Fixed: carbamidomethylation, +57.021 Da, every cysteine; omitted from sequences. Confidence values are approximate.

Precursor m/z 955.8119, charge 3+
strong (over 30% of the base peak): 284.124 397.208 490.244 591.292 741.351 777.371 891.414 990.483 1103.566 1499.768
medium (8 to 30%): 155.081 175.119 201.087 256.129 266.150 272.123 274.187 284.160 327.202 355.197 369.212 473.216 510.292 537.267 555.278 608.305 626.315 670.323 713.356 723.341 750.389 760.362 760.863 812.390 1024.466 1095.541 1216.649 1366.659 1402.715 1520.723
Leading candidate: EAAPSVAPSGLSGGGGAPGELIVNWTPMSR, probability 0.99
Elemental formula: C124H197N35O41S | Calculated mass: 2864.4127 Da | Error: +0.4 ppm | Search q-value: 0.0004 | Organism: Homo sapiens
Matched peaks: 155.081 = int. PG, 175.119 = y1, 201.087 = b2, 256.129 = int. APS, 266.150 = int. PSV-H2O, 272.123 = b3, 284.124 = int. PGE, 284.160 = int. PSV, 327.202 = int. IVN, 355.197 = int. APSV, 397.208 = int. PGEL, 473.216 = y4-NH3, 490.244 = y4, 510.292 = int. PGELI, 537.267 = b6-H2O, 555.278 = b6, 591.292 = y5, 608.305 = b7-H2O, 626.315 = b7, 750.389 = y13²⁺, 777.371 = y6, 891.414 = y7, 990.483 = y8, 1103.566 = y9, 1216.649 = y10, 1366.659 = b17, 1402.715 = y12, 1499.768 = y13, 1520.723 = b19

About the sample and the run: The sample is from Homo sapiens. Recorded for this sample: run type: fraction series; material: purified dynactin complex from brain; treatment: BS3 crosslinking; dose: 1.5 mM BS3; time: 2 hours crosslinking at 4 °C; extract: peptide size exclusion crosslink enrichment; fraction: SEC fraction 10. The digest was prepared with trypsin. Spectrometer: Orbitrap Fusion Lumos.